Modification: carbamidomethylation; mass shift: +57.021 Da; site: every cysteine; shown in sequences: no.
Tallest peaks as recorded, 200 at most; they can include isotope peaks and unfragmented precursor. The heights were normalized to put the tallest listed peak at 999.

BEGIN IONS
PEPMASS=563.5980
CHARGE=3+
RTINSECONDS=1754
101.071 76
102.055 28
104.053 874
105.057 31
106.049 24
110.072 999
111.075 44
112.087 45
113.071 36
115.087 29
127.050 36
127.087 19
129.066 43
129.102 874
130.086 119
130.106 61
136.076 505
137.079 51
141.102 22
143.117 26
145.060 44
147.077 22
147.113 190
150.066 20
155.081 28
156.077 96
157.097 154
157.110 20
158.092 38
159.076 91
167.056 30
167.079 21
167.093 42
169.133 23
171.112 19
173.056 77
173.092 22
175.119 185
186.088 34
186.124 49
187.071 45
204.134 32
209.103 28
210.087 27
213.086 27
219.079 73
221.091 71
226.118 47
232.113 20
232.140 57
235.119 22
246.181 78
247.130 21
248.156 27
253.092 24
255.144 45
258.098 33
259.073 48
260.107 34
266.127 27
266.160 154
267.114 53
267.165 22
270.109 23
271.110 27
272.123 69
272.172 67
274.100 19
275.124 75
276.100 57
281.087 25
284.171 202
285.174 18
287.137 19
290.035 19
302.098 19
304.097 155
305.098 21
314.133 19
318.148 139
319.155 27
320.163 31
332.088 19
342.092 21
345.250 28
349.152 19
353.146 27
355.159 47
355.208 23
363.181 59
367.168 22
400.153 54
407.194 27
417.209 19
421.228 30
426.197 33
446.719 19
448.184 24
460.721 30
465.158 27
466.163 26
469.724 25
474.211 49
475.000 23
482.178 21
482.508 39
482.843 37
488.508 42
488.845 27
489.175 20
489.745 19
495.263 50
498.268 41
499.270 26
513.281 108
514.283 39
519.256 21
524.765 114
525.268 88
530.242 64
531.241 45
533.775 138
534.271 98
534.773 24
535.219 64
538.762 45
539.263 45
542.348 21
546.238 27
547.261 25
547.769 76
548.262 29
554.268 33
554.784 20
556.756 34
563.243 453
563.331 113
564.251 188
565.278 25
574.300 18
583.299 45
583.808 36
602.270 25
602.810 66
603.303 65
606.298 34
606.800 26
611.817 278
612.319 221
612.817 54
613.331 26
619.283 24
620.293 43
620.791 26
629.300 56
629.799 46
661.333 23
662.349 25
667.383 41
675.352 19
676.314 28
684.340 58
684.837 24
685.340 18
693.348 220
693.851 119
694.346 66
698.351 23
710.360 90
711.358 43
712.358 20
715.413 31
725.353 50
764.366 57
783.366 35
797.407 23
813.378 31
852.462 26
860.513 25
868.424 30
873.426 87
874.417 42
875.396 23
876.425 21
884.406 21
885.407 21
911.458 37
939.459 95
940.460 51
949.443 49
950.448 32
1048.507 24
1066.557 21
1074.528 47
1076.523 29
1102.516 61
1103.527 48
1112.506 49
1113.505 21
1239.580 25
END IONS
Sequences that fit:
- DGMYGVANRPN[+0.9840]GTAHK | high
Theoretical neutral mass: 1687.7737 Da
Mass error: -0.9 ppm
Bonds covered: 10 of 15
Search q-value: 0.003
Order not fixed by the main ion series: D1-G2, A7-R9, P10-N11, G12-T13
Fragment matches: 110.072 = imm(H) | 129.102 = y1-H2O | 104.053 = imm(M) | 136.076 = imm(Y) | 611.817 = y12^2 | 612.319 = y12^2 M+1 | 693.348 = y13^2 | 284.171 = y2 | 147.113 = y1 | 304.097 = b3 | 157.097 = internal GV | 266.160 = y2-H2O | 533.775 = y10^2 | 693.851 = y13^2 M+1 | 130.086 = y1-NH3 | 524.765 = y10-H2O^2 | 513.281 = y5 | 159.076 = internal GT | 525.268 = y10-H2O^2 M+1 | 173.056 = b2 | 221.091 = internal YG | 602.810 = y12-H2O^2 | 694.346 = y13^2 M+2 | 603.303 = y12-NH3^2 | 130.106 = y1-H2O M+1 | 363.181 = y7^2 | 684.340 = y13-H2O^2 | 276.100 = a3 | 612.817 = y12^2 M+2 | 137.079 = imm(Y) M+1 | 725.353 = y7 | 495.263 = y5-H2O | 474.211 = b9-NH3^2 | 583.299 = y11^2 | 112.087 = imm(R-NH3) | 111.075 = imm(H) M+1 | 145.060 = a2 | 514.283 = y5 M+1 | 158.092 = internal AN-CO | 186.088 = internal AN | 105.057 = imm(M) M+1 | 155.081 = internal TA-H2O | 209.103 = internal AH | 213.086 = internal PN[+0.9840] | 143.117 = internal VA-CO | 684.837 = y13-H2O^2 M+1 | 270.109 = internal PN[+0.9840]G | 355.208 = y3 | 173.092 = internal TA | 267.165 = y2-H2O M+1 | 305.098 = b3 M+1 | 171.112 = internal VA | 489.745 = y9-NH3^2 | 574.300 = y11-H2O^2 | 285.174 = y2 M+1 | 685.340 = y13-H2O^2 M+2

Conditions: Proteins were cut into peptides with trypsin. The spectra come from Q Exactive HF, and fragmentation was by HCD.